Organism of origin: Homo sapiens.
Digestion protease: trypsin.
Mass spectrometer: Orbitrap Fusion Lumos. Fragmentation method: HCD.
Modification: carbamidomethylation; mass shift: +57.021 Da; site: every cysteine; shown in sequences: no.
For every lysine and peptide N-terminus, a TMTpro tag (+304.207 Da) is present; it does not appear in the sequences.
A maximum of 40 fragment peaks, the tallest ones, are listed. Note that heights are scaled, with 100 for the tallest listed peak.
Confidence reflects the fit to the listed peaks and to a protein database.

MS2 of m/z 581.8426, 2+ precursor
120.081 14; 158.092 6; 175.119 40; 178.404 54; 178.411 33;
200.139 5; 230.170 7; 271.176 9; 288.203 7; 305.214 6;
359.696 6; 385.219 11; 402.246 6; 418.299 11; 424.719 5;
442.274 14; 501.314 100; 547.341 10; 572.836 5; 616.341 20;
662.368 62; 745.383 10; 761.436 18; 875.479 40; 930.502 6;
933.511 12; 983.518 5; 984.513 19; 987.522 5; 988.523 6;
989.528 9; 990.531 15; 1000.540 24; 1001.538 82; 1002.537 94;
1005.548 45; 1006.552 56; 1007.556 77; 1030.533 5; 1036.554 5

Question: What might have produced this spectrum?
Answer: LEDVNIR
Confidence: high

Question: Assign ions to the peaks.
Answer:
175.119,y1
288.203,y2
402.246,y3
501.314,y4
616.341,y5
745.383,y6
418.299,b1
547.341,b2
662.368,b3
761.436,b4
875.479,b5
158.092,y1-17
271.176,y2-17
385.219,y3-17
572.836,precursor-18(2+)
305.214,cleaved tag

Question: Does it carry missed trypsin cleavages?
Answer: There are none.

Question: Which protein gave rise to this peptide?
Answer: Isoform 5 of Tumor protein D52 (TPD52, P55327-5), residues 165 to 171.